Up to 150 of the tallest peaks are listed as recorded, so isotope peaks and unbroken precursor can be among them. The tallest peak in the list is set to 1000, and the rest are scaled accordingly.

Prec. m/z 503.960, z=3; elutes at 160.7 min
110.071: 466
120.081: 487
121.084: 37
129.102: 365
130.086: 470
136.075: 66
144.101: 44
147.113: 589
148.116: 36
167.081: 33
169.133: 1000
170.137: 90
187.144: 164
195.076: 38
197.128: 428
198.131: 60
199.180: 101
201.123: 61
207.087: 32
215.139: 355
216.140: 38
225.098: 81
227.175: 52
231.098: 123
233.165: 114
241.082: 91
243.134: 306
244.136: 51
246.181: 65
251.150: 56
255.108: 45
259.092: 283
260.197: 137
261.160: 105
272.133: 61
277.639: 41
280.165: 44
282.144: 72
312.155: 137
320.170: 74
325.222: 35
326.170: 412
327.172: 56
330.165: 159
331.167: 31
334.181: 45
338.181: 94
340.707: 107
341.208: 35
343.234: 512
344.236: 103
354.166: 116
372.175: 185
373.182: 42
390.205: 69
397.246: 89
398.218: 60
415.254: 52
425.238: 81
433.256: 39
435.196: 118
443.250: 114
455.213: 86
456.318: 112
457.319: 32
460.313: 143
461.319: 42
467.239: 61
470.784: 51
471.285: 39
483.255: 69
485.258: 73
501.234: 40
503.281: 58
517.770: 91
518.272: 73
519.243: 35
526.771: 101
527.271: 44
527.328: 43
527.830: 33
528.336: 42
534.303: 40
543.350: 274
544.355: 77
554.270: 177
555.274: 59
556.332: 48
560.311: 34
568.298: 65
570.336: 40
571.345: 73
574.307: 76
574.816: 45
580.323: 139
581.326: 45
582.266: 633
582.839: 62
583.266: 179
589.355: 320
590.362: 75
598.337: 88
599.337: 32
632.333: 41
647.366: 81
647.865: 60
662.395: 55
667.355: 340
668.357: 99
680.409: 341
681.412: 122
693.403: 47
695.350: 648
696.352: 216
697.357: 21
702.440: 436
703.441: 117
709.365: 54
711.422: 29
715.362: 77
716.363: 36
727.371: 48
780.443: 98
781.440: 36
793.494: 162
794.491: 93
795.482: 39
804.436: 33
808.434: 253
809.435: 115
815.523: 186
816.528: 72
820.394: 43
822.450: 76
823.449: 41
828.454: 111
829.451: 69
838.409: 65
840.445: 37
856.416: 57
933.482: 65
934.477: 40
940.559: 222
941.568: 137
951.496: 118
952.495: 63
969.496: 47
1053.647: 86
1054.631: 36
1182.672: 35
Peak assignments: immonium F = 120.081; immonium F iso1 = 121.084; y1-18 = 129.102; y1-17 = 130.086; immonium Y = 136.075; y1 = 147.113; y1 iso1 = 148.116; y3(2+) = 187.144; b2-17 = 255.108; y2 = 260.197; b2 = 272.133; internal-LES-18 = 312.155; internal-LES = 330.165; internal-LES iso1 = 331.167; b3 = 435.196; internal-LLES = 443.250; y4 = 460.313; y4 iso1 = 461.319; internal-RYF = 467.239; a4 = 554.270; a4 iso1 = 555.274; y5-18 = 571.345; internal-RYFI = 580.323; internal-RYFI iso1 = 581.326; b4 = 582.266; b4 iso1 = 583.266; y5 = 589.355; y5 iso1 = 590.362; a5 = 667.355; a5 iso1 = 668.357; b5 = 695.350; b5 iso1 = 696.352; b5 iso2 = 697.357; y6 = 702.440; y6 iso1 = 703.441; a6 = 780.443; a6 iso1 = 781.440; b6 = 808.434; b6 iso1 = 809.435; y7 = 815.523; y7 iso1 = 816.528
Match: DRYFILLESLIK [99%]
Modified residues: none; Formula: C72H116N16O19; Monoisotopic mass: 1508.8603 Da; Matched intensity: 41%; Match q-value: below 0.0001; From protein: Isoleucine--tRNA ligase, cytoplasmic (ILS1, P09436); Position in protein: 252-263; Species: Saccharomyces cerevisiae

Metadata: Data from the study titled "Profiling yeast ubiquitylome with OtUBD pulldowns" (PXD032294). The sample was obtained from Saccharomyces cerevisiae. Sample details: material: whole cell lysate, affinity pulldown eluate; medium: YPD; time: mid-exponential phase. The peptides result from digestion with trypsin. Measurements were performed with Q Exactive as the instrument.